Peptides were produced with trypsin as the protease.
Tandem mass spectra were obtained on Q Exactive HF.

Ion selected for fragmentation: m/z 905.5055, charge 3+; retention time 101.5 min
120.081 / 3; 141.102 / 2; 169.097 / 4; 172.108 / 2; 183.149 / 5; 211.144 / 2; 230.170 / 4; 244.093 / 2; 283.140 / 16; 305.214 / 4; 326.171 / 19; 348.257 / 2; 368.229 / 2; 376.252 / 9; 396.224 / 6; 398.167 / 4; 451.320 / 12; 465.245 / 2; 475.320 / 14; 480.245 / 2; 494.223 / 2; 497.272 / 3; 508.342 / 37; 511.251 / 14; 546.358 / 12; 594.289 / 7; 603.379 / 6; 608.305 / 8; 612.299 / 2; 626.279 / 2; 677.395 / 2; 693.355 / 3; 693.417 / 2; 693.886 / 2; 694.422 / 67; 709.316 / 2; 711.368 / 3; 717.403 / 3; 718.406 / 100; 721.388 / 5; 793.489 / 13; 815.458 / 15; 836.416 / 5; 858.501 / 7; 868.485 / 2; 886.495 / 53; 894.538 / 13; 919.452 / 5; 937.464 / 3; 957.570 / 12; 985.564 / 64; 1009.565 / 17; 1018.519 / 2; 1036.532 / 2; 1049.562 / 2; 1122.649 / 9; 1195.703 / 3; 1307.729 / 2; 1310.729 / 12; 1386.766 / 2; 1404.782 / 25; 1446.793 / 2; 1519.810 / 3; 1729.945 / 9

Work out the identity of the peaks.
mz,ion
451.320,y(1) +K(tmtpro)
508.342,y(2) +G
694.422,y(3) +W
793.489,y(4) +V
894.538,y(5) +T
1009.565,y(6) +D
1122.649,y(7) +L
1307.729,y(9) +GQ
1404.782,y(10) +P
1519.810,y(11) +D
1729.945,y(13) +PL
376.252,b(1) +(tmtpro)-A
475.320,b(2) +V
546.358,b(3) +A
603.379,b(4) +G
718.406,b(5) +D
815.458,b(6) +P
886.495,b(7) +A
985.564,b(8) +V
1195.703,b(10) +PL
1310.729,b(11) +D
677.395,y(3)-NH3
1386.766,y(10)-H2O
693.886,y(10)-H2O++
868.485,b(7)-H2O
1446.793,b(13)-H2O
348.257,a(1)
858.501,a(7)
957.570,a(8)
141.102,internal PA-CO
169.097,internal PA
183.149,internal PL-CO
211.144,internal PL
244.093,internal AGD
283.140,internal PGQ
326.171,internal PLD
396.224,internal PGQL
398.167,internal DPGQ
480.245,internal PLDPG
511.251,internal PGQLD
608.305,internal PLDPGQ
612.299,internal PGQLDT
305.214,cleaved tag

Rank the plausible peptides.
(tmtpro)-AVAGDPAVPLDPGQLDTVWGK(tmtpro)
Certainty: 99%

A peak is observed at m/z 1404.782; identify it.
That peak, m/z 1404.782, is y(10): the last 10 residues (PGQLDTVWGK), charge 1+.

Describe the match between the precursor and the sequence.
The m/z should be 905.5051 in theory, so the error is +0.4 ppm.